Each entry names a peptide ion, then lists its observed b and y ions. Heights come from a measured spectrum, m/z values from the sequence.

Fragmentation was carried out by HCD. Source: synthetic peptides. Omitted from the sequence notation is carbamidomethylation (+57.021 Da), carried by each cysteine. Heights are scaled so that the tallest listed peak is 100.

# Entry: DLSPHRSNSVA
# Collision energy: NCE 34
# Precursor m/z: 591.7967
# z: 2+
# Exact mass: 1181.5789
#m/z  Relative intensity %  ion
189.123  8  y2
229.118  67  b2
276.155  2  y3
316.150  24  b3
385.699  22  y7(2+)
390.198  7  y4
397.201  1  b7(2+)
413.203  2  b4
434.225  80  y8(2+)
454.223  28  b8(2+)
477.741  28  y9(2+)
497.739  73  b9(2+)
534.283  5  y10(2+)
547.273  10  b10(2+)
550.262  3  b5
633.331  17  y6
706.363  4  b6
770.390  22  y7
793.395  3  b7
867.443  100  y8
907.438  8  b8
954.475  41  y9
994.470  16  b9

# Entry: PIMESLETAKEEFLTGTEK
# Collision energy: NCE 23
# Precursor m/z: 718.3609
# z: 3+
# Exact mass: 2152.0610
#m/z  Relative intensity %  ion
147.113  1  y1
211.144  32  b2
342.185  5  b3
535.272  4  y5
591.306  4  y10(2+)
615.308  4  b11(2+)
626.825  1  y11(2+)
648.356  5  y6
671.343  3  b6
677.348  6  y12(2+)
679.829  5  b12(2+)
741.870  3  y13(2+)
753.363  2  b13(2+)
795.425  6  y7
798.412  3  y14(2+)
800.386  3  b7
809.905  1  b14(2+)
841.928  13  y15(2+)
906.449  16  y16(2+)
924.467  5  y8
971.969  93  y17(2+)
972.471  100  b9
1028.511  11  y18(2+)
1053.510  4  y9

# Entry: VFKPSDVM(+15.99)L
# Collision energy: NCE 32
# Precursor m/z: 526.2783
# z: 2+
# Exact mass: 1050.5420
#m/z  Relative intensity %  ion
132.102  28  y1
247.144  24  b2
279.137  52  y2
337.679  7  b6(2+)
375.239  8  b3
378.206  7  y3
387.213  12  b7(2+)
460.731  4  b8(2+)
559.324  2  b5
674.351  72  b6
677.317  45  y6
773.419  100  b7
805.412  54  y7
920.455  13  b8
952.481  27  y8

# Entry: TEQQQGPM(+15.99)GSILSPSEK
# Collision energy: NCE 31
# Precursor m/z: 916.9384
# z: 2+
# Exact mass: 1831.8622
#m/z  Relative intensity %  ion
147.113  5  y1
231.098  14  b2
276.155  7  y2
359.156  20  b3
363.187  11  y3
460.240  100  y4
487.215  17  b4
547.272  68  y5
581.295  6  y11(2+)
609.805  3  y12(2+)
615.273  12  b5
660.356  27  y6
672.295  6  b6
673.835  2  y13(2+)
737.864  2  y14(2+)
773.440  11  y7
801.893  3  y15(2+)
860.472  8  y8
917.494  25  y9
973.404  1  b9
1060.436  1  b10
1064.529  3  y10
1161.582  21  y11
1173.521  1  b11
1218.604  50  y12
1286.604  1  b12
1346.662  11  y13
1373.637  1  b13
1474.721  3  y14

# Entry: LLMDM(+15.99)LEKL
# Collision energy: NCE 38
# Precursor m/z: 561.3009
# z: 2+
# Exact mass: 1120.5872
#m/z  Relative intensity %  ion
132.102  28  y1
227.175  89  b2
260.197  100  y2
389.239  38  y3
502.324  22  y4
620.278  11  b5
649.359  31  y5
764.386  49  y6
895.426  91  y7
1008.510  31  y8

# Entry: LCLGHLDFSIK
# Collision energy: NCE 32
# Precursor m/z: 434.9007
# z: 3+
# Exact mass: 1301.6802
#m/z  Relative intensity %  ion
147.113  100  y1
260.197  30  y2
274.122  41  b2
291.147  3  b5(2+)
347.229  21  y3
405.202  4  b7(2+)
430.237  59  y7(2+)
444.228  2  b4
458.748  54  y8(2+)
494.297  50  y4
515.290  32  y9(2+)
581.286  23  b5
595.305  33  y10(2+)
609.324  48  y5
694.370  4  b6
722.408  65  y6
809.397  5  b7
859.467  17  y7
916.489  55  y8
956.466  2  b8
1029.573  3  y9
1043.498  4  b9

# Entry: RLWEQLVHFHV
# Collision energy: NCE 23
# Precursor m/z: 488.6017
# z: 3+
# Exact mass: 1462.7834
#m/z  Relative intensity %  ion
118.086  35  y1
255.145  24  y2
270.140  27  y4(2+)
319.674  26  y5(2+)
357.190  27  b5(2+)
402.214  15  y3
413.732  15  b6(2+)
440.245  29  y7(2+)
456.272  12  b3
531.796  20  b8(2+)
539.273  76  y4
585.314  39  b4
605.330  17  b9(2+)
638.341  58  y5
673.859  70  b10(2+)
713.373  100  b5
751.425  24  y6
826.457  56  b6
925.525  22  b7

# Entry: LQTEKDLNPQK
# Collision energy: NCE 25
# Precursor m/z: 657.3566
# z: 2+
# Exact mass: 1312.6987
#m/z  Relative intensity %  ion
147.113  21  y1
242.150  73  b2
275.171  6  y2
343.198  13  b3
372.224  76  y3
472.240  14  b4
486.267  13  y4
520.275  6  b9(2+)
536.785  67  y9(2+)
584.304  10  b10(2+)
599.351  35  y5
600.815  37  y10(2+)
714.378  24  y6
715.362  32  b6
828.446  14  b7
842.473  26  y7
942.489  67  b8
971.516  19  y8
1039.542  5  b9
1072.563  100  y9
1167.600  14  b10

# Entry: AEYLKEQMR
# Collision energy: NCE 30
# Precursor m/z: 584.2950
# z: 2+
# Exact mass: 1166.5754
#m/z  Relative intensity %  ion
175.119  14  y1
201.087  46  b2
306.159  5  y2
346.181  15  y5(2+)
364.150  52  b3
402.723  17  y6(2+)
434.218  18  y3
477.234  3  b4
484.255  77  y7(2+)
548.776  22  y8(2+)
563.261  63  y4
691.356  100  y5
734.372  4  b6
804.440  53  y6
967.503  42  y7
993.471  1  b8
1096.546  2  y8

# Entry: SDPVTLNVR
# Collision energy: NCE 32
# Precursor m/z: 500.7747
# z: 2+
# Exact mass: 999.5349
#m/z  Relative intensity %  ion
175.119  10  y1
203.066  8  b2
274.187  3  y2
300.119  5  b3
388.230  10  y3
399.187  1  b4
399.745  53  y7(2+)
501.314  17  y4
602.362  100  y5
701.430  30  y6
798.483  31  y7

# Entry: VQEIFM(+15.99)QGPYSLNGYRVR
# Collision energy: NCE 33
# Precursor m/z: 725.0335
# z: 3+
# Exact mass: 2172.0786
#m/z  Relative intensity %  ion
175.119  46  y1
228.134  59  b2
357.177  52  b3
470.261  9  b4
482.770  10  y8(2+)
612.828  11  y10(2+)
641.339  46  y11(2+)
705.368  47  y12(2+)
778.886  29  y13(2+)
852.420  71  y14(2+)
908.962  41  y15(2+)
973.483  100  y16(2+)

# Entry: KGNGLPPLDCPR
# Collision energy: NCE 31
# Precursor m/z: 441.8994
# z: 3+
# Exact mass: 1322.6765
#m/z  Relative intensity %  ion
175.119  27  y1
186.124  2  b2
235.640  5  b5(2+)
272.172  11  y2
274.118  3  y4(2+)
284.166  18  b6(2+)
300.167  2  b3
357.188  13  b4
379.187  21  y6(2+)
427.713  38  y7(2+)
432.202  68  y3
470.272  100  b5
547.229  50  y4
567.325  22  b6
598.298  2  y11(2+)
660.313  29  y5
757.366  72  y6
854.419  8  y7
892.489  2  b9

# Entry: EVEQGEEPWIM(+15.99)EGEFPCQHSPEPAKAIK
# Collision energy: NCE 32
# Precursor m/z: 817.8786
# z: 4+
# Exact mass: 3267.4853
#m/z  Relative intensity %  ion
147.113  27  y1
229.118  31  b2
260.197  17  y2
331.234  33  y3
358.161  14  b3
459.329  12  y4
486.219  9  b4
488.254  5  y13(3+)
539.306  5  y10(2+)
543.241  12  b5
627.419  49  y6
672.284  21  b6
683.351  5  y12(2+)
691.324  6  y18(3+)
729.019  6  y19(3+)
731.877  100  y13(2+)
801.326  41  b7
805.411  44  y14(2+)
823.396  29  y21(3+)
853.514  46  y8
869.933  10  y15(2+)
898.443  71  y16(2+)
940.546  30  y9
962.965  53  y17(2+)
1036.482  56  y18(2+)
1077.605  19  y10
1084.458  36  b9
1093.024  17  y19(2+)
1197.542  6  b10
1234.590  6  y21(2+)
1462.747  20  y13